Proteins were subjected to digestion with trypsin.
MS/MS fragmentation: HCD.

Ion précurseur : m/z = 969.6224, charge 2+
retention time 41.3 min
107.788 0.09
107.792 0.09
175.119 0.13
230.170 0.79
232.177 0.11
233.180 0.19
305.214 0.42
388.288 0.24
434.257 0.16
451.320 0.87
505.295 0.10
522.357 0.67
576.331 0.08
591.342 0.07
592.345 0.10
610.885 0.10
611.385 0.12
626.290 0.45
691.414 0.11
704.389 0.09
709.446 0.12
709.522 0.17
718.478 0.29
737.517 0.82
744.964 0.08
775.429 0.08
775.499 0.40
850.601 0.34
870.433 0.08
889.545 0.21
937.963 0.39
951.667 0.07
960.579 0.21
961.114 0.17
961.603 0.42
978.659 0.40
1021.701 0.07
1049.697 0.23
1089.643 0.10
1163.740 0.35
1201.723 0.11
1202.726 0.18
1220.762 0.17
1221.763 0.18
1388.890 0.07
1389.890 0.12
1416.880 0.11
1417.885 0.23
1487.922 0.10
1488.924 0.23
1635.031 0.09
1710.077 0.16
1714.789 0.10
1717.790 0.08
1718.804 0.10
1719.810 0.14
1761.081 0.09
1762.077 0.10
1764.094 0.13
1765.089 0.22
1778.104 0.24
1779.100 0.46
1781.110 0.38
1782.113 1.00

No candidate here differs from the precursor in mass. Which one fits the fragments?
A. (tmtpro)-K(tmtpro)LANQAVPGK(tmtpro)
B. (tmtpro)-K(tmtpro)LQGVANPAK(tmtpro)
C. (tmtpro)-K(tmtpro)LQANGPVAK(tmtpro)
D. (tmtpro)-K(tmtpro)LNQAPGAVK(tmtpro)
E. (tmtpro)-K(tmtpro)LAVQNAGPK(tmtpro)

(tmtpro)-K(tmtpro)LQANGPVAK(tmtpro), labeled C. The counts of b and y ions that match are 7 for A, 9 for B, 16 for C, 7 for D and 5 for E.

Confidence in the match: 0.99
Assignments: [(451.320, "y1"), (522.357, "y2"), (718.478, "y4"), (775.499, "y5"), (889.545, "y6"), (960.579, "y7"), (1201.723, "y9"), (737.517, "b1"), (850.601, "b2"), (978.659, "b3"), (1049.697, "b4"), (1163.740, "b5"), (1220.762, "b6"), (610.885, "b6^2"), (1416.880, "b8"), (1487.922, "b9"), (709.522, "a1"), (1021.701, "a4"), (1388.890, "a8"), (961.114, "parent-NH3^2"), (305.214, "tag ion"), (611.385, "b6^2 13C"), (1221.763, "b6 13C")]